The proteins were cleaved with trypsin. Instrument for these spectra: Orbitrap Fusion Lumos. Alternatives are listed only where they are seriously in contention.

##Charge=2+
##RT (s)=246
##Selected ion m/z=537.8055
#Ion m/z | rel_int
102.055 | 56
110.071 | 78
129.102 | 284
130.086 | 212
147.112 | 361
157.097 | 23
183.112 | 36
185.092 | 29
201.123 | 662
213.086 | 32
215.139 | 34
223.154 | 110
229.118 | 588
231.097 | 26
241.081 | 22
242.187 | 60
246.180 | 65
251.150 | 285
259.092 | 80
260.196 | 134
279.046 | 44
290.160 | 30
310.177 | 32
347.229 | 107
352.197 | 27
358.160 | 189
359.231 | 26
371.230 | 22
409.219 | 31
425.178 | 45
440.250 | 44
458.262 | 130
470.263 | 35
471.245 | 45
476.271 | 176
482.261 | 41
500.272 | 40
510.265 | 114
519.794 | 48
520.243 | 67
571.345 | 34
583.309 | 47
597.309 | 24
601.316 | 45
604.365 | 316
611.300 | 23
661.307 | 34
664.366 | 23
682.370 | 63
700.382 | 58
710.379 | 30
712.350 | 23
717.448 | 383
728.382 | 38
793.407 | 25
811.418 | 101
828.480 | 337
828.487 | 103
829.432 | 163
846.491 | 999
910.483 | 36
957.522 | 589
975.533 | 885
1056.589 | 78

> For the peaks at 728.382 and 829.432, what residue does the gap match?
The separation is 101.050, consistent with threonine (T) at residue mass 101.048.

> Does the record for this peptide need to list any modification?
No modification to report.

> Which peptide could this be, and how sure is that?
  VEELKETVK, probability 99%

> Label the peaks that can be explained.
102.055,Imm-E
129.102,y1-H2O
130.086,y1-NH3
147.112,y1
201.123,a2
213.086,internal ET-H2O
229.118,b2
231.097,internal ET
241.081,internal EE-H2O
242.187,internal LK
246.180,y2
259.092,internal EE
347.229,y3
358.160,b3
359.231,y6(2+)
371.230,internal ELK
458.262,y4-H2O
471.245,b4
476.271,y4
500.272,internal EELK
604.365,y5
700.382,a6
717.448,y6
728.382,b6
811.418,b7-H2O
828.480,y7-H2O
829.432,b7
846.491,y7
910.483,b8-H2O
957.522,y8-H2O
975.533,y8

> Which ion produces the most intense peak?
That peak, m/z 846.491, is y7: the last 7 residues (ELKETVK), charge 1+.

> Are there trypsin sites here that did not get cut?
1 missed: after K5.

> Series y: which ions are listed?
y1, y2, y3, y4, y5, y6, y7 and y8.